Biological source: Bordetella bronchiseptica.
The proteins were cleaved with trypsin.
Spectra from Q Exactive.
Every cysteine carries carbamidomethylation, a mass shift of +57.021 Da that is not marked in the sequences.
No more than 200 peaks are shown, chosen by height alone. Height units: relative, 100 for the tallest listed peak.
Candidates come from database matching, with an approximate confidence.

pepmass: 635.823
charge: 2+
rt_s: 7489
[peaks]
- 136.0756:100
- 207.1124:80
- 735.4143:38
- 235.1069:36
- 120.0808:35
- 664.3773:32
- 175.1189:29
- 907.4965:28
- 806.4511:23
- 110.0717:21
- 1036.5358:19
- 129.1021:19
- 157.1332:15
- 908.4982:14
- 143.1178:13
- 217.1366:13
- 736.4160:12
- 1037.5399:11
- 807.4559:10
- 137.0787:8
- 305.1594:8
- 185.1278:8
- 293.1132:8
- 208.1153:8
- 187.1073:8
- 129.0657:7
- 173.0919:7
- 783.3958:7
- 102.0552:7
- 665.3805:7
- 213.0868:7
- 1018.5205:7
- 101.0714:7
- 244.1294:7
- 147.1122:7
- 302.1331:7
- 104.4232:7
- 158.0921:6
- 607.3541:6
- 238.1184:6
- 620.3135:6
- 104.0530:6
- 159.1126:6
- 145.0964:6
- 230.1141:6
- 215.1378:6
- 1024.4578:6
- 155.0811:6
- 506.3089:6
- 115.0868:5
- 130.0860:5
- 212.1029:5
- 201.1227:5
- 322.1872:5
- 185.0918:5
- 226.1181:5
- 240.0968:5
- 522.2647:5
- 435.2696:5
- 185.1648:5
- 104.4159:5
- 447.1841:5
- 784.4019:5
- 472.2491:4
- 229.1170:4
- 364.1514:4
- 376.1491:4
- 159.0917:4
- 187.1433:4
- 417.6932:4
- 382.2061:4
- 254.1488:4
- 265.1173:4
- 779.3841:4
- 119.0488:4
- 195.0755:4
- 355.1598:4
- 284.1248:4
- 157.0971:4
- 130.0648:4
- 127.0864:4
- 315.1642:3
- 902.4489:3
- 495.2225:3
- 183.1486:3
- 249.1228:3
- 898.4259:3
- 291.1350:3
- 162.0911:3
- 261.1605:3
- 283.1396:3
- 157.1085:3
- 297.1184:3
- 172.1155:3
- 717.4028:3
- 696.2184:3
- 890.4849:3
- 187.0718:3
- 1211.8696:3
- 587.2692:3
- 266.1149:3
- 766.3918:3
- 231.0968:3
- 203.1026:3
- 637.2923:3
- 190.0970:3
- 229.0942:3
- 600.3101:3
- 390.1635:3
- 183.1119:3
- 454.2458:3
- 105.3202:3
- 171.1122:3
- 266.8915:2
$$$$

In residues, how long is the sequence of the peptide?
Number of residues: 12.

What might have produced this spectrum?
AYETAAGTAIFR (very high, 99%)

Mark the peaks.
y1 = 175.12 | y2 = 322.19 | y3 = 435.27 | y4 = 506.31 | y5 = 607.35 | y6 = 664.38 | y7 = 735.41 | y8 = 806.45 | y9 = 907.50 | y9++ = 454.25 | y10 = 1036.54 | y11++ = 600.31 | b2 = 235.11 | b3 = 364.15 | y1-H2O = 157.11 | y1-NH3 = 158.09 | y2-NH3 = 305.16 | y7-H2O = 717.40 | y9-NH3 = 890.48 | y10-H2O = 1018.52 | b4-H2O = 447.18 | a2 = 207.11 | int AG-CO = 101.07 | int AG = 129.07 | int TA-CO = 145.10 | int TA-H2O = 155.08 | int AI-CO = 157.13 | int TA = 173.09 | int AI = 185.13 | int ET-CO = 203.10 | int AGT-H2O = 212.10 | int ET-H2O = 213.09 | int TAA-H2O = 226.12 | int AGT = 230.11 | int ET = 231.10 | int TAA = 244.13 | int IF = 261.16 | int YE-CO = 265.12 | int ETA-H2O = 284.12 | int YE = 293.11 | int ETA = 302.13 | imm. E = 102.06 | imm. F = 120.08 | imm. Y = 136.08 | imm. Y M+1 = 137.08 | a2 M+1 = 208.12 | y6 M+1 = 665.38 | y7 M+1 = 736.42 | y8 M+1 = 807.46 | y9 M+1 = 908.50 | y10 M+1 = 1037.54

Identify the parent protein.
Branched-chain-amino-acid aminotransferase (ilvE, A0ABR4RBG7), residues 43 to 54.

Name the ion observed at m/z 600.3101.
The ion at m/z 600.3101 is y11++, corresponding to the last 11 residues (YETAAGTAIFR), charge 2+.

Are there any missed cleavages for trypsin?
There are none.